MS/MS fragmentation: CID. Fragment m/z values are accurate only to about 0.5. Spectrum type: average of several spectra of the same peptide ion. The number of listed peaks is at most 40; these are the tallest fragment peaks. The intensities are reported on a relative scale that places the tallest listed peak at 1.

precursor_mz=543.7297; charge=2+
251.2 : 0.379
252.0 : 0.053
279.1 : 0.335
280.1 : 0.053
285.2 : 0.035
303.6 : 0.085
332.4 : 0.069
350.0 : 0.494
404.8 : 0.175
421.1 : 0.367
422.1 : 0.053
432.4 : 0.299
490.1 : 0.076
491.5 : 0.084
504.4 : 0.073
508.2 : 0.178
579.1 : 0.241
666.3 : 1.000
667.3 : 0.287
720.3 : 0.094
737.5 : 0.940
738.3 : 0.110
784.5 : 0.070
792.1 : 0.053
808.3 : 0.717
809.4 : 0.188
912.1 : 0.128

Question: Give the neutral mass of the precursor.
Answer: 1085.445 Da, obtained as 2 × (m/z − 1.00728).

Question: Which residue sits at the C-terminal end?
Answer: Arginine (R)

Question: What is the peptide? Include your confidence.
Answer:
- DYAASM[+15.9949]EQR (confidence 0.99)

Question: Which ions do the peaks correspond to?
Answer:
- 432.4: y3
- 579.1: y4
- 666.3: y5
- 737.5: y6
- 808.3: y7
- 404.8: y7^2+
- 279.1: b2
- 350.0: b3
- 421.1: b4
- 508.2: b5
- 784.5: b7
- 912.1: b8
- 285.2: y2-H2O
- 720.3: y6-NH3
- 490.1: b5-H2O
- 251.2: a2
- 422.1: b4 isotope
- 667.3: y5 isotope
- 809.4: y7 isotope

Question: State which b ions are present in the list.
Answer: b2, b3, b4, b5, b7 and b8.

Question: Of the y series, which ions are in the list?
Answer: y3, y4, y5, y6 and y7.

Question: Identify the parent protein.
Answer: Cell division protein ZapA (zapA, P0ADS2), residues 74 to 82.

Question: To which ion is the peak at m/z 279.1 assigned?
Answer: Peak m/z 279.1 -> b2: the first 2 residues (DY), charge 1+.